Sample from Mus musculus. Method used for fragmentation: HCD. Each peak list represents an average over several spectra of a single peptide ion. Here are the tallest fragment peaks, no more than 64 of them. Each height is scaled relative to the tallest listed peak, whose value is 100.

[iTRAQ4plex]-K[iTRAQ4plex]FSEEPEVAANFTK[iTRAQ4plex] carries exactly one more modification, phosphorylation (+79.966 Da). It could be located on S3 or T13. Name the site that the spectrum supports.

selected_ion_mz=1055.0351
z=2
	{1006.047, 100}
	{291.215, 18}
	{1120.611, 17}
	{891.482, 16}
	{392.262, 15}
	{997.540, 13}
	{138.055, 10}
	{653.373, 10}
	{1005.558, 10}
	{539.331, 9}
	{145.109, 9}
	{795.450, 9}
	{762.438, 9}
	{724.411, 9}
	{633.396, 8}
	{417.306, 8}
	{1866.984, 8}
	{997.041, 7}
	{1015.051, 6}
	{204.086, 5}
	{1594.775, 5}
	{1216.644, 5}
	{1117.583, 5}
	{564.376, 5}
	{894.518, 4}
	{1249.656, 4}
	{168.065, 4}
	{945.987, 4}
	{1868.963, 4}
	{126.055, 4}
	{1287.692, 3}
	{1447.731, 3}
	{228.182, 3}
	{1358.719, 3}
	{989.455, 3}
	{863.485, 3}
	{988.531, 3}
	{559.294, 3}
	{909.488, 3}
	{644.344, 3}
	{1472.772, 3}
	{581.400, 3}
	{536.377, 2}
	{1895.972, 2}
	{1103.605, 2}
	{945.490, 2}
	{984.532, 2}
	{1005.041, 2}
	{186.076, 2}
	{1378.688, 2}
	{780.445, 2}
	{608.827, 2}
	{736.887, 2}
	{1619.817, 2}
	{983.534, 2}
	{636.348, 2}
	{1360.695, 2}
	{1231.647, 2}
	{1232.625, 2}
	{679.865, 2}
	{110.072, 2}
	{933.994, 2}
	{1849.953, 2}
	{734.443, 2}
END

Modification site S3, peptide [iTRAQ4plex]-K[iTRAQ4plex]FS[Phospho]EEPEVAANFTK[iTRAQ4plex]. Agreement with y2 at 392.262, y3 at 539.331 and y9 at 1120.611 is found for S3 but not for T13.

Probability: 0.99
Fragment ions: {"291.215": "y1 +K[iTRAQ4plex]", "392.262": "y2 +T", "539.331": "y3 +F", "653.373": "y4 +N", "724.411": "y5 +A", "795.450": "y6 +A", "894.518": "y7 +V", "1120.611": "y9 +PE", "1249.656": "y10 +E", "1378.688": "y11 +E", "417.306": "b1 +[iTRAQ4plex]-K[iTRAQ4plex]", "564.376": "b2 +F", "989.455": "b5 +S[Phospho]EE", "636.348": "y4-NH3", "1005.558": "y8-H2O", "1231.647": "y10-H2O", "1232.625": "y10-NH3", "1360.695": "y11-H2O", "1447.731": "y12-H3PO4", "1594.775": "y13-H3PO4", "633.396": "b3-H3PO4", "762.438": "b4-H3PO4", "891.482": "b5-H3PO4", "988.531": "b6-H3PO4", "1117.583": "b7-H3PO4", "559.294": "b7-H3PO4++", "1216.644": "b8-H3PO4", "608.827": "b8-H3PO4++", "1287.692": "b9-H3PO4", "644.344": "b9-H3PO4++", "1358.719": "b10-H3PO4", "679.865": "b10-H3PO4++", "1472.772": "b11-H3PO4", "736.887": "b11-H3PO4++", "1619.817": "b12-H3PO4", "536.377": "a2", "1006.047": "precursor-H3PO4++", "145.109": "tag ion"}